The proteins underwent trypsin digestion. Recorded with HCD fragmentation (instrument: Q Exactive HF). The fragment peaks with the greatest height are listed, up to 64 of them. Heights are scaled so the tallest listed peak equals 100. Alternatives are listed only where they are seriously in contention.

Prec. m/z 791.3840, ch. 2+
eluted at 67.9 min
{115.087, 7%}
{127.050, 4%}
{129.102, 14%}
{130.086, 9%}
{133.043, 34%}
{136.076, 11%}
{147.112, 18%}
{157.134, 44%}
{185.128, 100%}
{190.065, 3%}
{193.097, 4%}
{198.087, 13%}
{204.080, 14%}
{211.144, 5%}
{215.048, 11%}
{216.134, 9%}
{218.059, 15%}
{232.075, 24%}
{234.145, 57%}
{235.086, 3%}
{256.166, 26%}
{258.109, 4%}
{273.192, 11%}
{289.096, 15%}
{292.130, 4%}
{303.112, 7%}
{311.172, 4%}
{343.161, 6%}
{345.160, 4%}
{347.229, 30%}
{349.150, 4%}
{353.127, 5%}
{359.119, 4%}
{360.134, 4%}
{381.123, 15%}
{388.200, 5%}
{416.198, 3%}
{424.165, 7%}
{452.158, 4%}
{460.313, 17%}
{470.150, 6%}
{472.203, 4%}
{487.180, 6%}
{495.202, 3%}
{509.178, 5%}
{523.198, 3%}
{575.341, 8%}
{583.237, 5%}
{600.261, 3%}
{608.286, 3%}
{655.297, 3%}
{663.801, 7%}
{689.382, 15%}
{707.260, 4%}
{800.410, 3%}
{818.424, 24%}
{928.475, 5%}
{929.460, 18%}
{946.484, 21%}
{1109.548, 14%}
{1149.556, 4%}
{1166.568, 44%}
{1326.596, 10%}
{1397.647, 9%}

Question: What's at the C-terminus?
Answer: Residue: lysine (K).

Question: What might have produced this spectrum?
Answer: LAAC[Carbamidomethyl]GYQENDILSK
Estimated confidence: near certain, 99%

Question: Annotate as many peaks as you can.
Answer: 147.11 y1, 234.15 y2, 347.23 y3, 460.31 y4, 575.34 y5, 689.38 y6, 818.42 y7, 946.48 y8, 1109.55 y9, 1166.57 y10, 1326.60 y11, 663.80 y11(2+), 1397.65 y12, 185.13 b2, 256.17 b3, 416.20 b4, 129.10 y1-H2O, 130.09 y1-NH3, 216.13 y2-H2O, 800.41 y7-H2O, 928.48 y8-H2O, 929.46 y8-NH3, 655.30 y11-NH3(2+), 157.13 a2, 388.20 a4, 190.07 int C[Carbamidomethyl]G-CO, 204.08 int AC[Carbamidomethyl]-CO, 218.06 int C[Carbamidomethyl]G, 232.08 int AC[Carbamidomethyl], 258.11 int QE, 289.10 int AC[Carbamidomethyl]G, 292.13 int YQ, 303.11 int AAC[Carbamidomethyl], 343.16 int NDI, 349.15 int GYQ, 359.12 int END, 360.13 int AAC[Carbamidomethyl]G, 381.12 int C[Carbamidomethyl]GY, 452.16 int AC[Carbamidomethyl]GY, 472.20 int ENDI, 487.18 int QEND, 509.18 int C[Carbamidomethyl]GYQ, 133.04 C(cam) immonium, 136.08 Y immonium

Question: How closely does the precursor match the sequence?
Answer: Taking 791.3825 as the calculated m/z, the error equals +1.9 ppm.